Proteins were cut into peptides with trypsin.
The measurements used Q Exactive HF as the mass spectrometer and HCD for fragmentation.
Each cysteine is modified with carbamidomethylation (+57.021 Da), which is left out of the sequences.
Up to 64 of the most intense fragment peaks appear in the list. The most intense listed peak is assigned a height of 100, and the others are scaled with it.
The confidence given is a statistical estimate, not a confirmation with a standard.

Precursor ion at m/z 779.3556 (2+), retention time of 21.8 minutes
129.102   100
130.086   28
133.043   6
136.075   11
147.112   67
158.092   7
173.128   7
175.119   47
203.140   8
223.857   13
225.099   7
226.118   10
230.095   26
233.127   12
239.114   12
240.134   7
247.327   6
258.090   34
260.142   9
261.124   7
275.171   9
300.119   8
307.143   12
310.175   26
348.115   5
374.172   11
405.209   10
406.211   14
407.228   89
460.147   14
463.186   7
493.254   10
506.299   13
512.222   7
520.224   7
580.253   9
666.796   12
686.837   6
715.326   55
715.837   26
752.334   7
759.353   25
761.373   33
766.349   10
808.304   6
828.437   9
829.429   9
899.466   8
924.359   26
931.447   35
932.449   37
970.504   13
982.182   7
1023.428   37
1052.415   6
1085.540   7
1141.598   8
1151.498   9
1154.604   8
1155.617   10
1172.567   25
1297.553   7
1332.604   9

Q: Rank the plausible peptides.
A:
  GAPCSDAAGHQVPYK (confidence 99%)

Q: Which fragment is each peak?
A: 147.112 is y1; 310.175 is y2; 407.228 is y3; 506.299 is y4; 828.437 is y7; 899.466 is y8; 970.504 is y9; 1085.540 is y10; 1172.567 is y11; 1332.604 is y12; 666.796 is y12++; 715.326 is y13++; 226.118 is b3; 924.359 is b10; 1052.415 is b11; 1151.498 is b12; 129.102 is y1-H2O; 130.086 is y1-NH3; 406.211 is y7-NH3++; 460.147 is PCSD internal; 133.043 is Imm-C(cam); 136.075 is Imm-Y

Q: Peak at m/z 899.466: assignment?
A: The peak at m/z 899.466 is assigned to y8, which represents the last 8 residues (AGHQVPYK), charge 1+.

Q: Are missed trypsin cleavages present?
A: Count: 0.

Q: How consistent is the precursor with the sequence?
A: Calculated m/z: 779.3594; error: -4.8 ppm.